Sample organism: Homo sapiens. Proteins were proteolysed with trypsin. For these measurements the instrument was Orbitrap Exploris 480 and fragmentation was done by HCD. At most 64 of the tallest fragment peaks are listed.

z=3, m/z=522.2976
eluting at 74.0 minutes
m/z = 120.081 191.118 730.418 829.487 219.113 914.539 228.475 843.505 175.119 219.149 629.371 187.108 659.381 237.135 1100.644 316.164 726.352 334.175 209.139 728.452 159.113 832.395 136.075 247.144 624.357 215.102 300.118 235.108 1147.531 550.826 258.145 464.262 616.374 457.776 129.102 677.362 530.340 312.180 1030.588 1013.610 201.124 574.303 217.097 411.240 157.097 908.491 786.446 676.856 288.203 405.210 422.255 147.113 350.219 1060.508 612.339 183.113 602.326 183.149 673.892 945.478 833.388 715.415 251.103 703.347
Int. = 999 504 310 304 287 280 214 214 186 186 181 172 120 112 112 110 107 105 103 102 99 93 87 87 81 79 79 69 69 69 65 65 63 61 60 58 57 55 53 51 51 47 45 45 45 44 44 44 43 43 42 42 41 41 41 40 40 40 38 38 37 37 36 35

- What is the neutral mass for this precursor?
  The value is 1563.871 Da, the product of (m/z − 1.00728) and 3.

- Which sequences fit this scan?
  AFVFSVALAEINRK, probability 0.99

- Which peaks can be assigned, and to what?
  immonium F = 120.08, y1-H2O+ = 129.10, y1+ = 147.11, SV-CO internal = 159.11, SV internal = 187.11, a2+ = 191.12, FS-H2O internal = 217.10, b2+ = 219.11, FV-CO internal = 219.15, FS internal = 235.11, FV internal = 247.14, SVA internal = 258.15, VFS-H2O internal = 316.16, VFS internal = 334.18, FSVA internal = 405.21, y7++ = 422.26, y8++ = 457.78, y4+ = 530.34, y10++ = 550.83, y11++ = 624.36, y5+ = 659.38, y12++ = 673.89, y6+ = 730.42, y7+ = 843.51, y8+ = 914.54, y9+ = 1013.61, y10+ = 1100.64
Looks chimeric with: HVINFDLPSDIEEYVHR (4+), giving y1+ = 175.12, b2+ = 237.14, y2+ = 312.18, b3+ = 350.22, b4+ = 464.26, y5+ = 703.35, b6+ = 726.35, y6+ = 832.40, y7+ = 945.48, y8+ = 1060.51, y9+ = 1147.53